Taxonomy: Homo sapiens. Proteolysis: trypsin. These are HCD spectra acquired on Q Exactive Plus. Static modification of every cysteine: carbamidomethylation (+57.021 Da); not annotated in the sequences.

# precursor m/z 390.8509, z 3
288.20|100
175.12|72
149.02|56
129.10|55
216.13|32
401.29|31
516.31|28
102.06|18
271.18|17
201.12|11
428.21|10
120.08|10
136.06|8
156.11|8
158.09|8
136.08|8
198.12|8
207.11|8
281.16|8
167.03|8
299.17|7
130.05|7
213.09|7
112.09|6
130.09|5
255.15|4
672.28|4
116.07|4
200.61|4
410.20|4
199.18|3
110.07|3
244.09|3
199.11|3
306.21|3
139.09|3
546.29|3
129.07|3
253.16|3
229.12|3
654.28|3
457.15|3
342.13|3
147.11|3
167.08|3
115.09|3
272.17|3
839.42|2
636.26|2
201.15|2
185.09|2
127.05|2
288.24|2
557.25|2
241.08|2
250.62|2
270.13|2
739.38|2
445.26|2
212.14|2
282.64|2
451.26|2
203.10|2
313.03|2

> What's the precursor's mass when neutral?
Neutral mass = 3 × (m/z − 1.00728) = 1169.531 Da.

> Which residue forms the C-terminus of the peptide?
R, arginine.

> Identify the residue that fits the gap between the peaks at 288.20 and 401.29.
Here the gap is 113.09, a match for leucine or isoleucine (L/I) with its residue mass of 113.08.

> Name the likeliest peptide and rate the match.
SKT(+79.97)EEDILR, probability 85%; or S(+79.97)KTEEDILR, probability 10%
Same sequence; the site is what is uncertain.

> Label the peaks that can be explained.
- 102.06: imm(E)
- 112.09: imm(R-NH3)
- 158.09: y1-NH3
- 175.12: y1
- 198.12: b2-H2O
- 199.11: b2-NH3
- 201.12: int DI-CO
- 201.15: y3^2
- 216.13: b2
- 229.12: int DI
- 271.18: y2-NH3
- 288.20: y2
- 299.17: b3-H3PO4
- 401.29: y3
- 428.21: b4-H3PO4
- 516.31: y4
- 672.28: b6-H3PO4

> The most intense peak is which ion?
Peak m/z 288.20 -> y2: the last 2 residues (LR), charge 1+.

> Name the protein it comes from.
AP-1 complex-associated regulatory protein (AP1AR, Q63HQ0), residues 226 to 234.

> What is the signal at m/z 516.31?
mz=516.31; ion=y4; description=the last 4 residues (DILR), charge 1+